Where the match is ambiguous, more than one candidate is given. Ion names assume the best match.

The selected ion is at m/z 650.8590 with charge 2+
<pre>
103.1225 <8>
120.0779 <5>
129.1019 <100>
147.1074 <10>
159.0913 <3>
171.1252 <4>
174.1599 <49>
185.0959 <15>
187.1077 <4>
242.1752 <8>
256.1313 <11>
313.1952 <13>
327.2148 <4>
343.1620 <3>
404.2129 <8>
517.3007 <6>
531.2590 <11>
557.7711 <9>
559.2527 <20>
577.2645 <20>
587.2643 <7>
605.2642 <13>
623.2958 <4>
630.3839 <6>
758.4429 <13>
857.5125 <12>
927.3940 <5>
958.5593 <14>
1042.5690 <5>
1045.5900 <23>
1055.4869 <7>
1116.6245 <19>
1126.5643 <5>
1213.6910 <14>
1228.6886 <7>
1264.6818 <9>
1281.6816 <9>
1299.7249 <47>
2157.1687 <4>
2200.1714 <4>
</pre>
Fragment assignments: 404.2129 = y4, 517.3007 = y5, 630.3839 = y6, 758.4429 = y7, 857.5125 = y8, 958.5593 = y9, 1045.5900 = y10, 1116.6245 = y11, 1213.6910 = y12, 256.1313 = b3, 343.1620 = b4, 129.1019 = y1-18
Candidate peptides: {"SPASTVQILGAEK": 0.99}
Formula: C56H97N15O20
Theoretical neutral mass: 1299.7034 Da
Explained intensity: 43%
Bonds covered: 9 of 12
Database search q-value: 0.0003
Order not shown by the fragments: G10-K13

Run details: Digestion enzyme: trypsin.